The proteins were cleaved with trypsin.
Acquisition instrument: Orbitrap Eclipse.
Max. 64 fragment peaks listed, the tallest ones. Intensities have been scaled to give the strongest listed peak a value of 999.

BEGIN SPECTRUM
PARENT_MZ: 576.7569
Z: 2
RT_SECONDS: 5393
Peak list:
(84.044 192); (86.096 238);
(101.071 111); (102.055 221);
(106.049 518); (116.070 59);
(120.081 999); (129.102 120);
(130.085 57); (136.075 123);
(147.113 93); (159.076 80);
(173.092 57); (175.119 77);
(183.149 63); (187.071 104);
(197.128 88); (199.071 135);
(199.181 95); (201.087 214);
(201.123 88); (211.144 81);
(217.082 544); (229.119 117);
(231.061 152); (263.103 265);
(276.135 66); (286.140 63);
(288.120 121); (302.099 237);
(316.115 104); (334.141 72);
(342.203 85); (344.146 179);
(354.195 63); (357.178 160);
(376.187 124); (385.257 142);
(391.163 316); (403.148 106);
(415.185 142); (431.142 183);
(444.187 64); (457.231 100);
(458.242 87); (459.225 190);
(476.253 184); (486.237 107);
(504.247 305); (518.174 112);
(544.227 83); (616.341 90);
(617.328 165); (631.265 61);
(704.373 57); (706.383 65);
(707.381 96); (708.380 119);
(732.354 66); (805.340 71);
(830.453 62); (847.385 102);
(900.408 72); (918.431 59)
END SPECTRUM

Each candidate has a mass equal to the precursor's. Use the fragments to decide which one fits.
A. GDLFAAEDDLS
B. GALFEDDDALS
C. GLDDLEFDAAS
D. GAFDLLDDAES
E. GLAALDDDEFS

The peptide is GAFDLLDDAES (D).

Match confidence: 99%
Peak assignments:
84.04 → immonium E-H2O
86.10 → immonium L/I
101.07 → a2
102.06 → immonium E
106.05 → y1
120.08 → immonium F
159.08 → int DA-CO
173.09 → int AE-CO
187.07 → int DA
201.09 → int AE
201.12 → int DL-CO
217.08 → y2-H2O
229.12 → int DL
231.06 → int DD
263.10 → int FD
276.14 → b3
288.12 → y3-H2O
302.10 → int DDA
316.12 → int DAE
334.14 → int AFD
342.20 → int DLL
344.15 → int LDD
376.19 → int FDL
391.16 → b4
403.15 → y4-H2O
415.19 → int LDDA
431.14 → int DDAE
457.23 → int DLLD
476.25 → a5
486.24 → b5-H2O
504.25 → b5
518.17 → y5-H2O
617.33 → b6
631.27 → y6-H2O
732.35 → b7
847.39 → b8
900.41 → b9-H2O
918.43 → b9